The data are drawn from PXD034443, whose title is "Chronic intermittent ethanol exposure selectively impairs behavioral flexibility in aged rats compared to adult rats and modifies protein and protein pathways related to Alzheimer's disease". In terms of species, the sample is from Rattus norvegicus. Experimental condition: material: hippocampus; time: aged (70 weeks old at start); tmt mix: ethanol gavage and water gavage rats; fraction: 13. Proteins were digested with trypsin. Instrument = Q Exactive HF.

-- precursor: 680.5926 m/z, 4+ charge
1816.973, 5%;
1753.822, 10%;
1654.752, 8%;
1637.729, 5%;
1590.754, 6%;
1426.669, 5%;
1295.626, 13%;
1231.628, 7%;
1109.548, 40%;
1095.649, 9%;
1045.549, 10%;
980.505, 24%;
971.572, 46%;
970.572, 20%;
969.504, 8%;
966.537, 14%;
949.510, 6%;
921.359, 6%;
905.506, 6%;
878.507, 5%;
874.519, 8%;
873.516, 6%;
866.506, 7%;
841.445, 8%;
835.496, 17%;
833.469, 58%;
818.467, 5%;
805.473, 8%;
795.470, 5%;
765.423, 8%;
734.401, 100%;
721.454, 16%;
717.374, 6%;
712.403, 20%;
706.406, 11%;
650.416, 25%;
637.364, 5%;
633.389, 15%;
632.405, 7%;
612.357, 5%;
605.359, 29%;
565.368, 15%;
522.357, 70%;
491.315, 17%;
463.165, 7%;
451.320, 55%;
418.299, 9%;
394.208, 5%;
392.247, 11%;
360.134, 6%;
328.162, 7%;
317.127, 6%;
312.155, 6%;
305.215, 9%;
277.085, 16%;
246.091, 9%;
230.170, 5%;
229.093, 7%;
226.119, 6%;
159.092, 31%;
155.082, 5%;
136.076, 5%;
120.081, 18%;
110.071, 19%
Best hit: [TMTpro]-SVNEVM[Oxidation]EWMNNVMNAQAK[TMTpro]
Match confidence: firm, 99%
Molecular formula: C103[13C]14H189N27[15N]4O36S3
Error: -0.4 ppm
Share of listed intensity explained: 72%
Bond coverage: 16 of 17
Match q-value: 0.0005
From protein: Heat shock protein 105 kDa (Hsph1, Q66HA8)
Observed mass: 2718.341 Da
Fragment ions: y1 at 451.320, y2 at 522.357, y3 at 650.416, y4 at 721.454, y5 at 835.496, y6 at 966.537, b1 at 392.247, b2 at 491.315, b3 at 605.359, b4 at 734.401, b5 at 833.469, b6 at 980.505, b7 at 1109.548, b8 at 1295.626, b9 at 1426.669, b11 at 1654.752, b12 at 1753.822, y3-18 at 632.405, y3-17 at 633.389, y5-17 at 818.467, y6-17 at 949.510, b4-17 at 717.374, b7-64 at 1045.549, b8-64 at 1231.628, b11-64 at 1590.754, b11-17 at 1637.729, a4 at 706.406, a5 at 805.473, internal-NN at 229.093, internal-MN at 246.091, internal-M[Oxidation]E at 277.085, internal-MNA at 317.127, internal-NNV at 328.162, internal-MNN at 360.134, internal-M[Oxidation]EW at 463.165, immonium W at 159.092, intact tag at 305.215